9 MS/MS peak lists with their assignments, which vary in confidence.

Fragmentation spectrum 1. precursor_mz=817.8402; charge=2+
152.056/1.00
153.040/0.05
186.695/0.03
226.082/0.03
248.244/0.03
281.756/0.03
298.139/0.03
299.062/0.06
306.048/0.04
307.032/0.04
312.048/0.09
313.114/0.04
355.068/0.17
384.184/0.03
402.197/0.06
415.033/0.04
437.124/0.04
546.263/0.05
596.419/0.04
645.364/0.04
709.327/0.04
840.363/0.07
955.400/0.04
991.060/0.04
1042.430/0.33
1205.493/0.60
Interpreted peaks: 546.263 y5, 709.327 y6, 840.363 y7, 955.400 y8, 1042.430 y9, 1205.493 y10, 226.082 b3-18, 313.114 b4-18
Proposed peptide: GGESVYSDMYGEQGR, probability 0.90
Mass error: -1.2 ppm; Intensity explained: 39%; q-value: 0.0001

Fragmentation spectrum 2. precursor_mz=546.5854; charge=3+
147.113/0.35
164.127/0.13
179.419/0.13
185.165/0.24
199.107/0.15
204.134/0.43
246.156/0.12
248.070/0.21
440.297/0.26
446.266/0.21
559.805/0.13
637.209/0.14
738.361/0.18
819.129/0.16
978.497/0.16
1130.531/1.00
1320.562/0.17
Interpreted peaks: 147.113 y1, 1130.531 y10, 248.070 b2
Proposed peptide: SC(+57.02)FLPEAC(+57.02)DRPSAK, probability 0.60

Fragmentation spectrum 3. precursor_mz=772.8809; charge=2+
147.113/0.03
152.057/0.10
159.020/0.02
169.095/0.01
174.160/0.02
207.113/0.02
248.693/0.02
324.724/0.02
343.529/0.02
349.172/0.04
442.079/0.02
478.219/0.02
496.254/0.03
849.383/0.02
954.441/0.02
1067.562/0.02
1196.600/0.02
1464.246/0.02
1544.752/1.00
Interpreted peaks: 147.113 y1, 349.172 y3, 478.219 y4, 849.383 y8, 496.254 b4, 1067.562 b10, 1196.600 b11
Proposed peptide: (-17.03)-QRIDSINSGLESDK, probability 0.90
Mass error: -0.4 ppm; Intensity explained: 12%; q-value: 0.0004

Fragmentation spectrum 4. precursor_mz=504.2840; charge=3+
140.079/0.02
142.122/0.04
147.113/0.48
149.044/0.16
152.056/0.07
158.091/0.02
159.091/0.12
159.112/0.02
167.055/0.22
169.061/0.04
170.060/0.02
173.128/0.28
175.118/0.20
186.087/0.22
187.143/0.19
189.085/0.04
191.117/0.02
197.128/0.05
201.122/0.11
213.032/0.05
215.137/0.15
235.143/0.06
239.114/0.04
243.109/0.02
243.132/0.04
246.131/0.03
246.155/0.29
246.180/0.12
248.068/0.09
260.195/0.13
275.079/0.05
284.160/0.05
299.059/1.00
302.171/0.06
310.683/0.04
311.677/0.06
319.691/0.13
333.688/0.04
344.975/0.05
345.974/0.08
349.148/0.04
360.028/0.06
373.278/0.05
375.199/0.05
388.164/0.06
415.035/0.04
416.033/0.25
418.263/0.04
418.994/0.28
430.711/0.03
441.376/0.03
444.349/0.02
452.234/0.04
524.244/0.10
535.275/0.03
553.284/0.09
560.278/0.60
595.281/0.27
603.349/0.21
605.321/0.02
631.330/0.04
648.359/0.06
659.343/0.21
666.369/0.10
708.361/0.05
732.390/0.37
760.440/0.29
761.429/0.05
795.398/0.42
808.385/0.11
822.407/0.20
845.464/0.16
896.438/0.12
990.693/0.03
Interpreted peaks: 147.113 y1, 246.180 y2, 159.112 y3^2, 418.263 y4, 603.349 y6, 302.171 y6^2, 732.390 y7, 845.464 y8, 158.091 b2^2, 452.234 b3, 553.284 b4, 666.369 b5, 333.688 b5^2, 201.122 y4-17^2, 535.275 b4-18, 648.359 b5-18, 761.429 b6-18, 159.091 W immonium
Proposed peptide: KWHTLIEANTAVK, probability 0.99
Mass error: -0.1 ppm; Intensity explained: 23%; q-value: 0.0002

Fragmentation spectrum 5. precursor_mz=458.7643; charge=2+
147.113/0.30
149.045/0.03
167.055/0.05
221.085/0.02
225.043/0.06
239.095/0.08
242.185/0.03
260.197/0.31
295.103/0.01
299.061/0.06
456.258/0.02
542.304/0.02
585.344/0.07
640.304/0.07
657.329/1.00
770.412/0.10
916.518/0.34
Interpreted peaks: 147.113 y1, 260.197 y2, 542.304 b5, 657.329 b6, 770.412 b7, 242.185 y2-18, 640.304 b6-17, 916.518 parent
Proposed peptide: RLANSDIK, probability 0.90
Mass error: +0.3 ppm; Intensity explained: 85%; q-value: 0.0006

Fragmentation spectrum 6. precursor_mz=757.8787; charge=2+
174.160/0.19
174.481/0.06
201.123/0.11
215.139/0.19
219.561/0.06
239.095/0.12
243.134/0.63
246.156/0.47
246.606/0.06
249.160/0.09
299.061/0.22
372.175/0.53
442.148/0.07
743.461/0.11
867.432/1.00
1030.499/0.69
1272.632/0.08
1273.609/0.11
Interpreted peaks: 246.156 y2, 867.432 y7, 1030.499 y8, 1272.632 y10, 243.134 b2, 372.175 b3, 215.139 a2
Proposed peptide: IEEIYPYVFDAR, probability 0.90
Mass error: -1.6 ppm; Intensity explained: 75%; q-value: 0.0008

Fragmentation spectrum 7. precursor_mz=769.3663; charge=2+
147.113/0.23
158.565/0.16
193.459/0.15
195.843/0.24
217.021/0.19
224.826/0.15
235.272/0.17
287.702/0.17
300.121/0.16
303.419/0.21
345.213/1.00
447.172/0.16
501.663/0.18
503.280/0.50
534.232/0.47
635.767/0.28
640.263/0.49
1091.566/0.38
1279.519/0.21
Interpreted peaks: 147.113 y1, 345.213 y3, 503.280 y5, 1091.566 y11, 447.172 b4, 300.121 b3-18
Proposed peptide: STEEATTSEVSAPTK, probability 0.90
Mass error: +1.6 ppm; Intensity explained: 44%; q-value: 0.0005

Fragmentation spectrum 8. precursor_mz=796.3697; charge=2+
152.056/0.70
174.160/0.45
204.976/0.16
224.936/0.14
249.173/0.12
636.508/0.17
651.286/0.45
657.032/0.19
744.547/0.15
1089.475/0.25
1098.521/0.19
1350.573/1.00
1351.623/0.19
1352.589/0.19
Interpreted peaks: 651.286 y5, 1089.475 y8, 1350.573 y11
Proposed peptide: LQGGFFYQTTC(+57.02)NR, probability 0.90
Mass error: -0.0 ppm; Intensity explained: 39%; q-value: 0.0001

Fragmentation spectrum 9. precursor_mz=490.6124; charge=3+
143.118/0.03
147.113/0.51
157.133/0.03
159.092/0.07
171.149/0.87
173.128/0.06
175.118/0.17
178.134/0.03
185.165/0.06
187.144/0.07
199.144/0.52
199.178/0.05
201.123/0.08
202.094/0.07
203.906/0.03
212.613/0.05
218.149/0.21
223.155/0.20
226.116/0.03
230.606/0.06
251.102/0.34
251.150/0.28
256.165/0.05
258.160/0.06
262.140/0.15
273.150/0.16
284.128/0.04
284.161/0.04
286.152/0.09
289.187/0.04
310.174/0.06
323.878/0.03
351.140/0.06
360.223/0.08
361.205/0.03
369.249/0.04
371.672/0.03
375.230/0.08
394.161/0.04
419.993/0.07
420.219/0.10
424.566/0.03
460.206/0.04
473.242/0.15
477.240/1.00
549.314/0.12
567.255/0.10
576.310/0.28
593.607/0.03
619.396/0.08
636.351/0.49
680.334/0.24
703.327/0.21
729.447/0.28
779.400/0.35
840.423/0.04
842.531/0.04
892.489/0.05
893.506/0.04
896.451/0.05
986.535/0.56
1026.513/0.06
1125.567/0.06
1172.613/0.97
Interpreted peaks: 147.113 y1, 218.149 y2, 289.187 y3, 360.223 y4, 986.535 y10, 1172.613 y11, 636.351 y12^2, 424.566 y12^3, 199.144 b2, 201.123 y2-17, 171.149 a2, 258.160 internal VW-28, 286.152 internal VW, 159.092 W immonium
Proposed peptide: VVVWGQDRAVAAAK, probability 0.99
Mass error: +0.2 ppm; Intensity explained: 44%; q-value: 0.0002

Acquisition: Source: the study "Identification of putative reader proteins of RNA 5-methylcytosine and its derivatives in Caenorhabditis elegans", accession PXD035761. Derived from Caenorhabditis elegans. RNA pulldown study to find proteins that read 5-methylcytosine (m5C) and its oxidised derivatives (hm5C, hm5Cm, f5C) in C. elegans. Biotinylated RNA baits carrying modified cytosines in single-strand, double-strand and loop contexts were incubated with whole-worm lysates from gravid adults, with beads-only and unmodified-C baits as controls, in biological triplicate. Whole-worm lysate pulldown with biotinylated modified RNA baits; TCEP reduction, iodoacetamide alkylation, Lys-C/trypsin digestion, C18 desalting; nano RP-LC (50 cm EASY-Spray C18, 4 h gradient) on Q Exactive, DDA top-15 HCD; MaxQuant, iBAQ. Peptides were generated by digestion with trypsin. Analysis was carried out on Q Exactive. Fragment peaks have been charge-reduced to 1+ wherever their charge could be determined.